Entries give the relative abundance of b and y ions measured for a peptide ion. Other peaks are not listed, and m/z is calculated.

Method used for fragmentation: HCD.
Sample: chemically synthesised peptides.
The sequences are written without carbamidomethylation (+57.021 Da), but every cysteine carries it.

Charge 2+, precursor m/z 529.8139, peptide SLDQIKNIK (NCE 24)
147.113 36% [y1] | 201.123 48% [b2] | 260.197 10% [y2] | 316.150 19% [b3] | 372.242 18% [y6²⁺] | 374.240 22% [y3] |
429.756 100% [y7²⁺] | 444.209 21% [b4] | 486.298 21% [y8²⁺] | 502.335 36% [y4] | 557.293 14% [b5] | 615.419 28% [y5] |
685.388 3% [b6] | 743.477 25% [y6] | 799.431 19% [b7] | 858.504 96% [y7] | 912.515 40% [b8]

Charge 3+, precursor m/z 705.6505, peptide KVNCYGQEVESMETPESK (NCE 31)
147.113 14% [y1] | 228.171 5% [b2] | 234.145 32% [y2] | 342.214 6% [b3] | 361.668 5% [b6²⁺] | 363.187 3% [y3] |
411.189 4% [y7²⁺] | 425.697 5% [b7²⁺] | 460.240 100% [y4] | 490.219 20% [b8²⁺] | 502.244 8% [b4] | 561.288 42% [y5] |
604.274 3% [b10²⁺] | 665.308 20% [b5] | 690.330 41% [y6] | 722.329 14% [b6] | 821.371 20% [y7] | 850.388 30% [b7] |
908.403 57% [y8] | 979.430 72% [b8] | 1037.446 50% [y9] | 1078.499 13% [b9] | 1136.514 11% [y10] | 1207.541 6% [b10]

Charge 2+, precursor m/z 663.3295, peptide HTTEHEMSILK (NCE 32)
147.113 86% [y1] | 239.114 100% [b2] | 260.197 78% [y2] | 368.156 32% [b6²⁺] | 433.677 16% [b7²⁺] | 460.313 10% [y4] |
477.193 95% [b8²⁺] | 533.735 10% [b9²⁺] | 590.277 11% [b10²⁺] | 594.800 37% [y10²⁺] | 720.396 11% [y6] | 735.306 14% [b6] |
857.455 14% [y7] | 866.346 11% [b7] | 953.378 15% [b8] | 986.498 10% [y8] | 1066.462 29% [b9] | 1087.545 84% [y9] |
1179.546 16% [b10] | 1188.593 52% [y10]

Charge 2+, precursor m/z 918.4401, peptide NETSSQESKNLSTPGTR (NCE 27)
175.119 10% [y1] | 244.093 28% [b2] | 345.140 11% [b3] | 430.241 84% [y4] | 432.173 8% [b4] | 531.289 27% [y5] |
618.321 35% [y6] | 647.263 6% [b6] | 659.341 7% [y12²⁺] | 702.857 18% [y13²⁺] | 731.405 19% [y7] | 746.374 24% [y14²⁺] |
776.306 6% [b7] | 796.897 100% [y15²⁺] | 845.448 49% [y8] | 861.419 15% [y16²⁺] | 973.543 19% [y9] | 991.433 7% [b9] |
1060.575 45% [y10] | 1105.476 6% [b10] | 1189.617 32% [y11] | 1218.560 17% [b11] | 1305.592 11% [b12] | 1317.676 16% [y12] |
1404.708 11% [y13] | 1406.639 29% [b13] | 1491.740 21% [y14] | 1592.787 12% [y15]

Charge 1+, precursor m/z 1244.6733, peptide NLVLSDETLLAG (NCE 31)
228.134 42% [b2] | 327.203 100% [b3] | 440.287 37% [b4] | 527.319 10% [b5] | 771.388 14% [b7] | 872.436 28% [b8] |
985.520 15% [b9] | 1098.604 6% [b10] | 1169.641 2% [b11]

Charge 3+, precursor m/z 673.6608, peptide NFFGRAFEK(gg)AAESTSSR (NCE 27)
175.119 1% [y1] | 262.119 18% [b2] | 262.151 1% [y2] | 349.183 3% [y3] | 409.187 8% [b3] | 450.231 7% [y4] |
525.762 8% [y9²⁺] | 537.263 25% [y5] | 590.284 4% [y10²⁺] | 606.301 6% [b9²⁺] | 622.310 2% [b5] | 641.820 8% [b10²⁺] |
663.818 2% [y11²⁺] | 666.305 37% [y6] | 677.339 6% [b11²⁺] | 693.347 3% [b6] | 737.342 46% [y7] | 741.860 4% [b12²⁺] |
777.387 2% [y13²⁺] | 805.898 31% [y14²⁺] | 808.380 28% [y8] | 840.415 6% [b7] | 879.416 100% [b15²⁺] | 952.966 6% [y16²⁺] |
969.458 15% [b8] | 1050.517 3% [y9] | 1179.560 2% [y10] | 1211.596 1% [b9]

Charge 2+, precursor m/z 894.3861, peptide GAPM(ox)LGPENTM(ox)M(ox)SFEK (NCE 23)
373.154 3% [b4] | 486.238 9% [b5] | 543.260 8% [b6] | 830.357 100% [y14²⁺] | 1019.417 1% [y8] | 1245.513 8% [y10] |
1302.534 10% [y11] | 1415.618 3% [y12]